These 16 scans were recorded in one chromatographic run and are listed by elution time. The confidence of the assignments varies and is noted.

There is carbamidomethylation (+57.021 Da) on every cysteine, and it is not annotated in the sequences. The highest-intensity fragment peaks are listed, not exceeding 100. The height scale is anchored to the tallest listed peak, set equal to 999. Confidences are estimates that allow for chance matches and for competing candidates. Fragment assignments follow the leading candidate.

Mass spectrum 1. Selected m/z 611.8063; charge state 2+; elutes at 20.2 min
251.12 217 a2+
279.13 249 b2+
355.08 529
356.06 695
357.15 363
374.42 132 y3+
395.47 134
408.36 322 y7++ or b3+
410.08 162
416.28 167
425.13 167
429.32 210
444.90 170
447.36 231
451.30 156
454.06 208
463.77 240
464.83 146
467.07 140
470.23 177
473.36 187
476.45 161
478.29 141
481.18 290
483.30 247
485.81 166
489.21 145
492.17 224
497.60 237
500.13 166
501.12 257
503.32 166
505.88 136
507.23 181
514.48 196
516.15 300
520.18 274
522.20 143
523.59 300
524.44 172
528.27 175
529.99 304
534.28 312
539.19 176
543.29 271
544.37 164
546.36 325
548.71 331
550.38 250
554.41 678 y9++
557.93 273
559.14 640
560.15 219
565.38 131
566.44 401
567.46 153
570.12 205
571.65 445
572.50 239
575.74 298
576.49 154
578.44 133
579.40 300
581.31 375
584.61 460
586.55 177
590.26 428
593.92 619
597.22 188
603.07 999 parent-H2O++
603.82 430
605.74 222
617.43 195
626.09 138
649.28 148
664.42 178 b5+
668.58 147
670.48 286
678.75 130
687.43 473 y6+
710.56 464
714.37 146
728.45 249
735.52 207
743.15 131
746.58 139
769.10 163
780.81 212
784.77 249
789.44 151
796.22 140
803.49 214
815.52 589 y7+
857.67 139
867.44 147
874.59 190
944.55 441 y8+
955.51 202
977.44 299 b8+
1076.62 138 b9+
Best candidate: DYEKQANQVK - 98%
Modified residues: none; Precursor mass error: -0.8 ppm; Cleavages seen: 8 of 9; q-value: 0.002

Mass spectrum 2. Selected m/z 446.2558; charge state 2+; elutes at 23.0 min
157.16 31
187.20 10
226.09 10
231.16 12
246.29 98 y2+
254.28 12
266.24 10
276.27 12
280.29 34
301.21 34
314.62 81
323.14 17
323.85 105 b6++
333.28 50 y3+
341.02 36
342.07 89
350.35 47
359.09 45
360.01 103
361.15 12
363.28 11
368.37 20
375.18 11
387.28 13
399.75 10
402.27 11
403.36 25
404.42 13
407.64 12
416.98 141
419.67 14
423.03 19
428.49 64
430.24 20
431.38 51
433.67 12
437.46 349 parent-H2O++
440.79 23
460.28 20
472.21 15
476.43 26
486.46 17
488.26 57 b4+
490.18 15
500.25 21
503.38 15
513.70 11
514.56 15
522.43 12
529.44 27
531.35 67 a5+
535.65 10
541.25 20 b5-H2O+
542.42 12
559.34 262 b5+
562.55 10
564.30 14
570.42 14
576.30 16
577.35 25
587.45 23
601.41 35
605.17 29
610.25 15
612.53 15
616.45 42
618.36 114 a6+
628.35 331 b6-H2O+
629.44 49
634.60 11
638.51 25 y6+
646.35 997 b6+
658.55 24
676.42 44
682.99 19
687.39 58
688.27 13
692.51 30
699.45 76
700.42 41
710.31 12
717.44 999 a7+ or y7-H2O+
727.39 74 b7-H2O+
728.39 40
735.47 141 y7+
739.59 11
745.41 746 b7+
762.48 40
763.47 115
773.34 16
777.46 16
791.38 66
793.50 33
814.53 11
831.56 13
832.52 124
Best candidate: RPSFASVK - 95%
Modified residues: none; Precursor mass error: -0.4 ppm; Cleavages seen: 6 of 7; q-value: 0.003

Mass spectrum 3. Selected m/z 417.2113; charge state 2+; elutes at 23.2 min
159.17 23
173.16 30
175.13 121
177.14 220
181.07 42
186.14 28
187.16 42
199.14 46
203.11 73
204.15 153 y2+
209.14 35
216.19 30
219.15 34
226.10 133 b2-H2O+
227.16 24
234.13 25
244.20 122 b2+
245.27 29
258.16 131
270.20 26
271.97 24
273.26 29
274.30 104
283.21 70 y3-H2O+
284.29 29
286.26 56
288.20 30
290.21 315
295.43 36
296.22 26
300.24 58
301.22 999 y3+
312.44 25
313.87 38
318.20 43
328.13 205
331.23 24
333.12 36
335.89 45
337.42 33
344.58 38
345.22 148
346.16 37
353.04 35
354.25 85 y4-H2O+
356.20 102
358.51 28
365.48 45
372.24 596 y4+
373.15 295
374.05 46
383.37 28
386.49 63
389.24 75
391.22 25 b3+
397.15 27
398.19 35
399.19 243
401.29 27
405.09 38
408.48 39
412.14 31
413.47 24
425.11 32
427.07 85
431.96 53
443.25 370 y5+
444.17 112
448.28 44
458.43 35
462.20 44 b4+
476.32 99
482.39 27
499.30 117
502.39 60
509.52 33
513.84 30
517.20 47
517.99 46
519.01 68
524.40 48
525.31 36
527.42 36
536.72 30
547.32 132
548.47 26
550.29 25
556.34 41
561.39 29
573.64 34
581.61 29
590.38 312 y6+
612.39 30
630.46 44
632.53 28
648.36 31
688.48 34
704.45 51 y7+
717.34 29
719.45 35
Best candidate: ENFAAPGK - 95%
Modified residues: none; Precursor mass error: +0.2 ppm; Cleavages seen: 6 of 7; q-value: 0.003

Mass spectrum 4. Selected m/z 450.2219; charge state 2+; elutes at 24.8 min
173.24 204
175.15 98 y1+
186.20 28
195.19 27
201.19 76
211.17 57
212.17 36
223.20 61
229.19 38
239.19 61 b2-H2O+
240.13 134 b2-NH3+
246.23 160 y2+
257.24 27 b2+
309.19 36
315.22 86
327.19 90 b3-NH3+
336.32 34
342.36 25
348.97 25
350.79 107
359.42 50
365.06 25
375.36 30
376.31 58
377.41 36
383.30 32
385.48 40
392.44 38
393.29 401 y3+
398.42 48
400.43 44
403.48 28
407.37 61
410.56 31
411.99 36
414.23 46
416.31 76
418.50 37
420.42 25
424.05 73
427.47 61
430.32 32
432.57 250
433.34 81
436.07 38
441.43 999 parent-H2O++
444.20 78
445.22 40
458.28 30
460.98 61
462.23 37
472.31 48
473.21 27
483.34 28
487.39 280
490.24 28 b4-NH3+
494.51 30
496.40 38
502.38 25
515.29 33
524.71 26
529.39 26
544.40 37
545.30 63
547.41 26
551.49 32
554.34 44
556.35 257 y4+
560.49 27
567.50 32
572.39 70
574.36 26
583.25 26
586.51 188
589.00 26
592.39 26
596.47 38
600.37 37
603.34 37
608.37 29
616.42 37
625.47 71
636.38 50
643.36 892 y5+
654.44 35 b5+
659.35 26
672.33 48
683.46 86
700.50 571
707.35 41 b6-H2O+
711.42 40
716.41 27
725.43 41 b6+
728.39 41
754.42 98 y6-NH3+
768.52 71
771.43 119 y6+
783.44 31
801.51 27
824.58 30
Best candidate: QQSYFAR - 95%
Modified residues: none; Precursor mass error: -0.5 ppm; Cleavages seen: 6 of 6; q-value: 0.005

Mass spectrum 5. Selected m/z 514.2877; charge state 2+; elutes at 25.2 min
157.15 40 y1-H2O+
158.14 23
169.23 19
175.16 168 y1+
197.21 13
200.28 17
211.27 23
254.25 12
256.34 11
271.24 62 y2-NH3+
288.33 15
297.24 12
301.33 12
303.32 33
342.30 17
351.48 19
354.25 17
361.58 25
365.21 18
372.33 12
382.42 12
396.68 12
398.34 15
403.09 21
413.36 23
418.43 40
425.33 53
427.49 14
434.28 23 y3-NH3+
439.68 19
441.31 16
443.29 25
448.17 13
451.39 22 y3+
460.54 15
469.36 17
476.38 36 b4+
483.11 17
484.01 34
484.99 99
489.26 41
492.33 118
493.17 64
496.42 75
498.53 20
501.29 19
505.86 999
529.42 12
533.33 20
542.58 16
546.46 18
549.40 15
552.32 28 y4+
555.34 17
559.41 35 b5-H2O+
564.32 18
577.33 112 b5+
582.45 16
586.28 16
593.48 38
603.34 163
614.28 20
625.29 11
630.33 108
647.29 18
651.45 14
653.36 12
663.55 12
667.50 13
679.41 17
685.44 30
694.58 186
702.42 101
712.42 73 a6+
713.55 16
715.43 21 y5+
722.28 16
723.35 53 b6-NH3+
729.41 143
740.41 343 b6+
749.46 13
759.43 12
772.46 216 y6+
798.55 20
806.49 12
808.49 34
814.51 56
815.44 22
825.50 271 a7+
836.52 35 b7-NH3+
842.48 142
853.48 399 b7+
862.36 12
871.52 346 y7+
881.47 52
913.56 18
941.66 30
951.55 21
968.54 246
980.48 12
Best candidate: RVGYTYLR - 98%
Modified residues: none; Precursor mass error: -0.2 ppm; Cleavages seen: 7 of 7; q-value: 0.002

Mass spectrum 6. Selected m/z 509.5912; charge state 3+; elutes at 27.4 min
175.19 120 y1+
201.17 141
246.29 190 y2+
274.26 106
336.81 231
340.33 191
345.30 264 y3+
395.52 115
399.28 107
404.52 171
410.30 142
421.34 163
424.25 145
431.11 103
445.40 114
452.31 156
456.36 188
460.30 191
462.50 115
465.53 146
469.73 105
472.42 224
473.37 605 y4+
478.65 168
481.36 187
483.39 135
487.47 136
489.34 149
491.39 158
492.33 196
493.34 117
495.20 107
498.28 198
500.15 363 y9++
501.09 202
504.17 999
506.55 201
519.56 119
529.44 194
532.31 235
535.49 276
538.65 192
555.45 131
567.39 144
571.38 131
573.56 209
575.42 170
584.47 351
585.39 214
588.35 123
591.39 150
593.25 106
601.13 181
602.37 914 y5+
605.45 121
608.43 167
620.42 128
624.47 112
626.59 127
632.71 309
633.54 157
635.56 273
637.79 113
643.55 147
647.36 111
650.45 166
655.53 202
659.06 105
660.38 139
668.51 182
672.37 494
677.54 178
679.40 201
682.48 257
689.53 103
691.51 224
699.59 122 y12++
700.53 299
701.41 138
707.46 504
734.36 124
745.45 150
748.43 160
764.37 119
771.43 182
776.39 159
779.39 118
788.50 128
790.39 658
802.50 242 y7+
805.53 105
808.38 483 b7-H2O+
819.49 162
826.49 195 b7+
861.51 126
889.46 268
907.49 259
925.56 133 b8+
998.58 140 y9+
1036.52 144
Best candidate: EFDHPVTVEQVAR - 98%
Modified residues: none; Precursor mass error: -0.5 ppm; Cleavages seen: 9 of 12; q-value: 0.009

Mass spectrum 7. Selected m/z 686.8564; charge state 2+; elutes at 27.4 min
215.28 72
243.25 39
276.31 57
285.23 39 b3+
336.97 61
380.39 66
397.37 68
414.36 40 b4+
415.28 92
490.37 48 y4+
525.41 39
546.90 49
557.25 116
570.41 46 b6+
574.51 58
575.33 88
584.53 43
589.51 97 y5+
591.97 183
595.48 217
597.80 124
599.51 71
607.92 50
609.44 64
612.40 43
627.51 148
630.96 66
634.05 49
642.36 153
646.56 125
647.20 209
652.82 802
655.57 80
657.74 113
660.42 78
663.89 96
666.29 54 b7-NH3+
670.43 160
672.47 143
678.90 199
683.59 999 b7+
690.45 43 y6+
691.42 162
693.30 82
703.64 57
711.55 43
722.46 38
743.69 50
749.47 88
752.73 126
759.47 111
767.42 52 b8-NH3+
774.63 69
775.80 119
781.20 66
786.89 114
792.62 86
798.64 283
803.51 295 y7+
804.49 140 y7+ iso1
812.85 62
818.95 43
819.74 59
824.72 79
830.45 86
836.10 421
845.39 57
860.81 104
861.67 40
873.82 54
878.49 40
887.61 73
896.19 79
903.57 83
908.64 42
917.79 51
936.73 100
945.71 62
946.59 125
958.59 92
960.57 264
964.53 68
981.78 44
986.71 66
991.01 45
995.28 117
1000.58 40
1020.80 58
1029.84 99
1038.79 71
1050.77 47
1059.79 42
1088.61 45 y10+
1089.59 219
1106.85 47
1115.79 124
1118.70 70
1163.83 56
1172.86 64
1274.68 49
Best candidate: VGQEGVITVEEGR - 50%

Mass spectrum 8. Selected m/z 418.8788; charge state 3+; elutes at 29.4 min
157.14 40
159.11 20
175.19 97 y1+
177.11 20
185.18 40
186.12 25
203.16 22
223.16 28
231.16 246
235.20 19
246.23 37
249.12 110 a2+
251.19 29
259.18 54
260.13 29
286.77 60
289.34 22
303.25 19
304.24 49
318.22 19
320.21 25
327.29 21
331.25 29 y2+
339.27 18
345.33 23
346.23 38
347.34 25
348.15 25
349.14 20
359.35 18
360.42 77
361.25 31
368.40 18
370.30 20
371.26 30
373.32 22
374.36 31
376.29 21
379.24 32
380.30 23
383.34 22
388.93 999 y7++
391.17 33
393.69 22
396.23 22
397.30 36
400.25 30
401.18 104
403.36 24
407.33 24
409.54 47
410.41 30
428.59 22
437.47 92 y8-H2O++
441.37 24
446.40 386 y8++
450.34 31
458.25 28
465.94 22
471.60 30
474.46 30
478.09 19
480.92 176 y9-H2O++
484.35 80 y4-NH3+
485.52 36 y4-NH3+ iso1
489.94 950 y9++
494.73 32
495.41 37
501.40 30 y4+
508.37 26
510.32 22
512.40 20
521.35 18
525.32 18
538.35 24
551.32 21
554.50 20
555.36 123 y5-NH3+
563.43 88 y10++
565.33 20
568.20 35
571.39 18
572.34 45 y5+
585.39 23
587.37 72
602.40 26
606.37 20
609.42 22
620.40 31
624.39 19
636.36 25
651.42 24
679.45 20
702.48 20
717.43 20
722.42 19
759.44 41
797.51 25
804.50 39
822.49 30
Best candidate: EFSDGFAGLRR - 99%
Modified residues: none; Precursor mass error: -0.6 ppm; Cleavages seen: 8 of 10; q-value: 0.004

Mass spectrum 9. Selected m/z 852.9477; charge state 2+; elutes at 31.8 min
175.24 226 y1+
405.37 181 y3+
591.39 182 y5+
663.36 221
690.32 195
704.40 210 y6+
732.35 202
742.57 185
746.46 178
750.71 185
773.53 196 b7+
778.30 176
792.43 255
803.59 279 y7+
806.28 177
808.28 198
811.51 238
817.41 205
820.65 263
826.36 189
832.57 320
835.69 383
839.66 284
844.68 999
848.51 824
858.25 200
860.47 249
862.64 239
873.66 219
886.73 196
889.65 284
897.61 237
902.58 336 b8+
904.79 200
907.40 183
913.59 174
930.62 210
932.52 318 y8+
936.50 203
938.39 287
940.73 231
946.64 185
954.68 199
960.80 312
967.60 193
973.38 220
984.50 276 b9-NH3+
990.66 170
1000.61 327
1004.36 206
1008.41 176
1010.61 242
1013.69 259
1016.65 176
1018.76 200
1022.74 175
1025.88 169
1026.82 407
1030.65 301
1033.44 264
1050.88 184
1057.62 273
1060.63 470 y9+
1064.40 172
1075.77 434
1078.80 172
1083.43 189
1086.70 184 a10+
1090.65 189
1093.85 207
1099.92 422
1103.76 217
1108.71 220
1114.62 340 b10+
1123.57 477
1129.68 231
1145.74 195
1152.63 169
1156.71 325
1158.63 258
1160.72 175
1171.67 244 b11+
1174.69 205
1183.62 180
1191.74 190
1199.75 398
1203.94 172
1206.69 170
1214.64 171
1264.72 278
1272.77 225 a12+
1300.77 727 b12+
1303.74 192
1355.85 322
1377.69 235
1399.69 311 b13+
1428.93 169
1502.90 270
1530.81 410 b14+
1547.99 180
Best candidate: FGQGVRQEVLGEVMR - 90%
Modified residues: none; Precursor mass error: +1.8 ppm; Cleavages seen: 9 of 14; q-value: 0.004

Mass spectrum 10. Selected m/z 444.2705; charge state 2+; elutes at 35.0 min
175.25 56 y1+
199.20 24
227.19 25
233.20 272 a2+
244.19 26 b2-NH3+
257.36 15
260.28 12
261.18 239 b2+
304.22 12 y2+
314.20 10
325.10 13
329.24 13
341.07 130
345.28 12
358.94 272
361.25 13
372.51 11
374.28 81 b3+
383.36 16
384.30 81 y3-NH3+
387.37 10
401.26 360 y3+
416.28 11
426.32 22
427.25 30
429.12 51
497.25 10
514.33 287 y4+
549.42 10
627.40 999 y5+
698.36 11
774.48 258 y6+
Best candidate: LFLIPER - 98%
Modified residues: none; Precursor mass error: -1.3 ppm; Cleavages seen: 6 of 6; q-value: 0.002

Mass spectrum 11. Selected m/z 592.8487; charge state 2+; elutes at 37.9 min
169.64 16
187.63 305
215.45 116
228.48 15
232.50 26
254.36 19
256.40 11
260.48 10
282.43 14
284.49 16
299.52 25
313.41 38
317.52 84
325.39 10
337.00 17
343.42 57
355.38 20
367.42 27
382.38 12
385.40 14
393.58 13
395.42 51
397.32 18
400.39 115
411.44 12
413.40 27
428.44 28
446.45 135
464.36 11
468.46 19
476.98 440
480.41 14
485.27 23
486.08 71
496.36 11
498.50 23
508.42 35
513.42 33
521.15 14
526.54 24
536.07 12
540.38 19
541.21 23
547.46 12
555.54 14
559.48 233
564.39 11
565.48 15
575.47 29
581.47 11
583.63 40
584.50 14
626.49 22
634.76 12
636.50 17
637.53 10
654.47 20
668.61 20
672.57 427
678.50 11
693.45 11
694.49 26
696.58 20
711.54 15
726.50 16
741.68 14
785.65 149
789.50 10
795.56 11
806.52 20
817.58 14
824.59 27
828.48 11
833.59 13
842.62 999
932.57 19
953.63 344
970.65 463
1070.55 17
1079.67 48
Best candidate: not identified

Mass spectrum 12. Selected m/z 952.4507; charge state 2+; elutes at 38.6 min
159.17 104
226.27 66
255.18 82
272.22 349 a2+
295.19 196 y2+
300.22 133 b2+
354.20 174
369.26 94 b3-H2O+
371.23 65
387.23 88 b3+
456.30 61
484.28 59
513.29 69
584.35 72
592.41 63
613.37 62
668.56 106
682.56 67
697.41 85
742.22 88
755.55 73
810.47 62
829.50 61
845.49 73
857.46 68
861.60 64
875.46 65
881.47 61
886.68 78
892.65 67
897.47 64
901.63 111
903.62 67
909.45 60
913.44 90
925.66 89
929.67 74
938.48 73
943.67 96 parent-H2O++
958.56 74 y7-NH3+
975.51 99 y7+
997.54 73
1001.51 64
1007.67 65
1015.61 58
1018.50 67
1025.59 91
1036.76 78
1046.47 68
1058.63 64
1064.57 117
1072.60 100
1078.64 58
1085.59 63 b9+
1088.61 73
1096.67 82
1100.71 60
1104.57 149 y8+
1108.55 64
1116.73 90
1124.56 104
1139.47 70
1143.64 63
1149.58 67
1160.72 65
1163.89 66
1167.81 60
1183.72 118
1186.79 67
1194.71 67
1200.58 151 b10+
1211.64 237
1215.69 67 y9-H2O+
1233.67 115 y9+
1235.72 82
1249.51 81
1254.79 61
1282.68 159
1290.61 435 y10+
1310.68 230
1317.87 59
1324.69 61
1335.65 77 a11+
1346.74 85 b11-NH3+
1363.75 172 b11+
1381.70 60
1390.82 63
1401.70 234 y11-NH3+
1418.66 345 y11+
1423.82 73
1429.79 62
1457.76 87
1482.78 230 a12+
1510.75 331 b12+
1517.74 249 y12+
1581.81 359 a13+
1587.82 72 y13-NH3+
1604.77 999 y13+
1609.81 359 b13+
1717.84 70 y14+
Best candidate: WISVQGEERDYFVFE - 99%
Modified residues: none; Precursor mass error: +4.2 ppm; Cleavages seen: 13 of 14; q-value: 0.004

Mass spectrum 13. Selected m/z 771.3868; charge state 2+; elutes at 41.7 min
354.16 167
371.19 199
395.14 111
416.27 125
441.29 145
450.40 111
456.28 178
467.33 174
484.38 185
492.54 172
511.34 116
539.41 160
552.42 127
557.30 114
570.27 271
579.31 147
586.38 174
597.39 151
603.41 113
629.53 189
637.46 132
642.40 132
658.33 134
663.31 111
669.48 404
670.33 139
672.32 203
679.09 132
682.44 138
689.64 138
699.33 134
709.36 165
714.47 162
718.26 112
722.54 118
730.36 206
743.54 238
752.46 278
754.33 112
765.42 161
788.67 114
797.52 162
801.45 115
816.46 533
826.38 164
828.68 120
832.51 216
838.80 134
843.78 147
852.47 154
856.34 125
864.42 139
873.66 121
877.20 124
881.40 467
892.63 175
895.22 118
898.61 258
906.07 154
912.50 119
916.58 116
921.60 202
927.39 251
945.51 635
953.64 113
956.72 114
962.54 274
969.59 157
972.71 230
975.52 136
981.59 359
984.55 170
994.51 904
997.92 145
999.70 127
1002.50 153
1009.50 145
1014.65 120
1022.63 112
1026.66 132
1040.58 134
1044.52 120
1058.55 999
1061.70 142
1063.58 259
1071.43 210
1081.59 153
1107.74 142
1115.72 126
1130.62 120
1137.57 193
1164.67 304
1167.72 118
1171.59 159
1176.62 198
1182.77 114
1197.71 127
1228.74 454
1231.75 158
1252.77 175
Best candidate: unknown

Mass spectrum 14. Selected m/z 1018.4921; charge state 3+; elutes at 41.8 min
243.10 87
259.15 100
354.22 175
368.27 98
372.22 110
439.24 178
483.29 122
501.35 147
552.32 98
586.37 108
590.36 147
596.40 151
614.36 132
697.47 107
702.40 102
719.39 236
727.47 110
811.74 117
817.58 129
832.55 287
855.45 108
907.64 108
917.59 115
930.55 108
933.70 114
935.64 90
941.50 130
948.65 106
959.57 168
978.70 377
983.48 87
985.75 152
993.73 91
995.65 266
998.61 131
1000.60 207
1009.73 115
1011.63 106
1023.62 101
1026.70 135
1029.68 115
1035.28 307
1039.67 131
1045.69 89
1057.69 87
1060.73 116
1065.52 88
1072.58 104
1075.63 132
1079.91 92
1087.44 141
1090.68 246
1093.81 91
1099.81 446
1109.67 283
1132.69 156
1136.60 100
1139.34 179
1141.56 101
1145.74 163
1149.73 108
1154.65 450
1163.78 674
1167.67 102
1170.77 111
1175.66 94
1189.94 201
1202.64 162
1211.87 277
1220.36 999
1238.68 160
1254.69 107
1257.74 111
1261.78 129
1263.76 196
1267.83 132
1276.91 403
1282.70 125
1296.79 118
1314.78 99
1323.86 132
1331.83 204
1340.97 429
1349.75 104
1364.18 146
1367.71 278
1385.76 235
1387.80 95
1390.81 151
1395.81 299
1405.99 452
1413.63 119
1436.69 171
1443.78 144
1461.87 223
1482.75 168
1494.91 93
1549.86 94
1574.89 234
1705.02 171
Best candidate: no confident match

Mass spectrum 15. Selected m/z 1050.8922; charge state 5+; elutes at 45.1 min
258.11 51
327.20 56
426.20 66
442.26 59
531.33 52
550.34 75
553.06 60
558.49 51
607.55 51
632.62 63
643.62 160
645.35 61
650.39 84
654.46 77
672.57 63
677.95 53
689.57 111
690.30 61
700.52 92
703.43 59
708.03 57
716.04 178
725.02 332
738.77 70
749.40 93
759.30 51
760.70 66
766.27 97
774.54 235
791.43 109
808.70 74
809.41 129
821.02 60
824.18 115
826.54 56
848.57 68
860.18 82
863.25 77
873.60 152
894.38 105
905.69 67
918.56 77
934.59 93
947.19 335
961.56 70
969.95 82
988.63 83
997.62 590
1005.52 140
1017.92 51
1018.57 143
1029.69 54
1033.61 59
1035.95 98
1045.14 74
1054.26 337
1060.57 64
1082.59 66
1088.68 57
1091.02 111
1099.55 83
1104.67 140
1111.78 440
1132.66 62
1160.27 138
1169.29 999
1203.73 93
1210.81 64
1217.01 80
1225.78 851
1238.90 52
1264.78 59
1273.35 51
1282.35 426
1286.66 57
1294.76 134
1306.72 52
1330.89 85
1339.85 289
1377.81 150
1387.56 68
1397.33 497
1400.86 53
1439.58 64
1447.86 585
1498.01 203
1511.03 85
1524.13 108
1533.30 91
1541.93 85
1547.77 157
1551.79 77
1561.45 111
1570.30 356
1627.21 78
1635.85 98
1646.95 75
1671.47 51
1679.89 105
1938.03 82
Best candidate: not identified

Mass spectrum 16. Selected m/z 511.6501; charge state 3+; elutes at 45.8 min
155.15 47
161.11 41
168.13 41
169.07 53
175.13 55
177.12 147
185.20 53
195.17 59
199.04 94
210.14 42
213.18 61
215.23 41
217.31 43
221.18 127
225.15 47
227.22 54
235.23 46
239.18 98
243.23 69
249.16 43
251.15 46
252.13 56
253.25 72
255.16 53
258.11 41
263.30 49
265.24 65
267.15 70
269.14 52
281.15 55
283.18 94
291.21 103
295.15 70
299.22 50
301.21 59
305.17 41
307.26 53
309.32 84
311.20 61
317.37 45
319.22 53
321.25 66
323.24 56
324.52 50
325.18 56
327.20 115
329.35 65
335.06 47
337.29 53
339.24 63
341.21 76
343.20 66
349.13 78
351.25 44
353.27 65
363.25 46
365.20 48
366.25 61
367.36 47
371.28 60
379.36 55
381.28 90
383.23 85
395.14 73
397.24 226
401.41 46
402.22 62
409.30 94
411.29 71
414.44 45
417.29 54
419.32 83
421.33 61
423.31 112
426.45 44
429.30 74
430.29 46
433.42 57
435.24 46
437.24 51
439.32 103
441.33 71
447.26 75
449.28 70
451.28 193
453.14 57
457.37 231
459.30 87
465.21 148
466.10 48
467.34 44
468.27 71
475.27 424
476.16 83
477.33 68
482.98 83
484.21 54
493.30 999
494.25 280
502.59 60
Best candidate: unidentified

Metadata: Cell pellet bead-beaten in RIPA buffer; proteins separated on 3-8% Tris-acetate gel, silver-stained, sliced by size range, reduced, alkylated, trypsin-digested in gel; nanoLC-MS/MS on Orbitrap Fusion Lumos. Experimental condition: run type: fraction series; organism: Candidatus Nanohaloarchaeum antarcticus with Halorubrum lacusprofundi (enrichment co-culture); material: cells (whole cell protein extract); extract: SDS-PAGE gel slice, in-gel trypsin digest; fraction: gel slice 52-95 kDa. The proteins had been digested by trypsin. The measurements were made on Orbitrap Fusion Lumos. The fragment scans are low resolution (about ±0.5 m/z).